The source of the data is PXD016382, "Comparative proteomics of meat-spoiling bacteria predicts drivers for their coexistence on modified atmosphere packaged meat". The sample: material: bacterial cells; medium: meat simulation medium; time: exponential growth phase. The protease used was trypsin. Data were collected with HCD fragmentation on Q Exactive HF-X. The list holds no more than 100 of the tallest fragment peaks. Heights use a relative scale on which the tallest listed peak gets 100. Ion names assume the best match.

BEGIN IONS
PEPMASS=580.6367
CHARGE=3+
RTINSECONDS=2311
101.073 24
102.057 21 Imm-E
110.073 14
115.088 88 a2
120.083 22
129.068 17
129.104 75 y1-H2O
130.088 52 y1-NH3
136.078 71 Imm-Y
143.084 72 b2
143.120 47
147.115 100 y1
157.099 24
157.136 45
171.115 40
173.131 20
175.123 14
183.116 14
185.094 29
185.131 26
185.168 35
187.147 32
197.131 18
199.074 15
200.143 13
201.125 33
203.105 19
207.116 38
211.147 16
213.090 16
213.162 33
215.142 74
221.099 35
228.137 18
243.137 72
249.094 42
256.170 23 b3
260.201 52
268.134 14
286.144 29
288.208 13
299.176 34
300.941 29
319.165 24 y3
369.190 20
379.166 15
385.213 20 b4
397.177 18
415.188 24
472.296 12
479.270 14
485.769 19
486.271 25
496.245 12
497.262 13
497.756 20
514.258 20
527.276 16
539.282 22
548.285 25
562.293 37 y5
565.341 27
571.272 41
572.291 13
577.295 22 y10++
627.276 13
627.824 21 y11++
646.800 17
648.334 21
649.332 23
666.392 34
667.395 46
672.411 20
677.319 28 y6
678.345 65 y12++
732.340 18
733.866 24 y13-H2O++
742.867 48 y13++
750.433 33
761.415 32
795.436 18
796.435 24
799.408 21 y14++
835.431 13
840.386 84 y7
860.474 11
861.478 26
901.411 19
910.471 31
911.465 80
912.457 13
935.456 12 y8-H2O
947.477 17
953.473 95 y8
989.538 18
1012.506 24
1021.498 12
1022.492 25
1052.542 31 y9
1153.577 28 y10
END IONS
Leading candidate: AALETTTVIYDKDGDK
Match probability: 99%
Monoisotopic mass: 1738.8625 Da | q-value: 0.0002 | Precursor neutral mass: 1738.888 Da | Residues whose order the peaks leave open: K12-D13, G14-D15